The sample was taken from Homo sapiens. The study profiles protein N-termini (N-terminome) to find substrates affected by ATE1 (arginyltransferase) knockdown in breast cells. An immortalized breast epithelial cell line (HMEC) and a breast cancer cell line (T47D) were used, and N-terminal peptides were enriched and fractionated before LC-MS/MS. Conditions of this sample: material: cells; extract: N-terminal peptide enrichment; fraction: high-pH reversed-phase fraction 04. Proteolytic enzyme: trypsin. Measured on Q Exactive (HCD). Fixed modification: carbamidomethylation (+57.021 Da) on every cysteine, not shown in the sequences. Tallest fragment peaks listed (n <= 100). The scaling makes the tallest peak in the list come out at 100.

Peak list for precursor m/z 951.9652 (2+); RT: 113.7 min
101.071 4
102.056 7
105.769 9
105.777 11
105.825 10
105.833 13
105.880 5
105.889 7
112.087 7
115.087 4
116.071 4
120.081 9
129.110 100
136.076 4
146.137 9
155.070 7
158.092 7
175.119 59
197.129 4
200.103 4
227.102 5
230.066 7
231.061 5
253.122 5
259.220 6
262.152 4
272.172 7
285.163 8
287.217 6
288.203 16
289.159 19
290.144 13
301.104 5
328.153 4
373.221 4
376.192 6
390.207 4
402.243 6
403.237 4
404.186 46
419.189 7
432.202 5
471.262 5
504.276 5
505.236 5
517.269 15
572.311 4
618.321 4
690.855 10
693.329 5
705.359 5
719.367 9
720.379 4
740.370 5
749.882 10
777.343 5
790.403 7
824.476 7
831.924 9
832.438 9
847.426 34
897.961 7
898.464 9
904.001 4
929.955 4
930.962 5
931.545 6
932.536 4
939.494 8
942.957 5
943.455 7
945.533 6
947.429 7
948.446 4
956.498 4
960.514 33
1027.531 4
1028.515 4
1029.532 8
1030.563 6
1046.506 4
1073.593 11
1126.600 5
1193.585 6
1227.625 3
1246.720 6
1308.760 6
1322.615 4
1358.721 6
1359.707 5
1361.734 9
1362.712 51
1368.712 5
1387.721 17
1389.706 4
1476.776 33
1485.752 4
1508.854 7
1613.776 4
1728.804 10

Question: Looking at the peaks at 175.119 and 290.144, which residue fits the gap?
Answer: A gap of 115.025 fits aspartate (D), residue mass 115.027.

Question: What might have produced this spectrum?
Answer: [Gln->pyro-Glu]-QEALREFVAVTGAEEDR (confidence 99%)

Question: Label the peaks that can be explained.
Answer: [(175.119, "y1"), (290.144, "y2"), (419.189, "y3"), (777.343, "y7"), (947.429, "y9"), (1046.506, "y10"), (1193.585, "y11"), (1322.615, "y12"), (831.924, "y15++"), (956.498, "b8"), (1027.531, "b9"), (1126.600, "b10"), (1227.625, "b11"), (1613.776, "b15"), (1728.804, "b16"), (158.092, "y1-NH3"), (1028.515, "y10-H2O"), (693.329, "b6-NH3"), (942.957, "prec-H2O++"), (943.455, "prec-NH3++"), (101.071, "Imm-Q"), (102.056, "Imm-E"), (112.087, "Imm-R-NH3"), (120.081, "Imm-F")]

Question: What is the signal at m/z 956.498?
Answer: The signal at m/z 956.498 corresponds to b8, namely the first 8 residues (QEALREFV), charge 1+.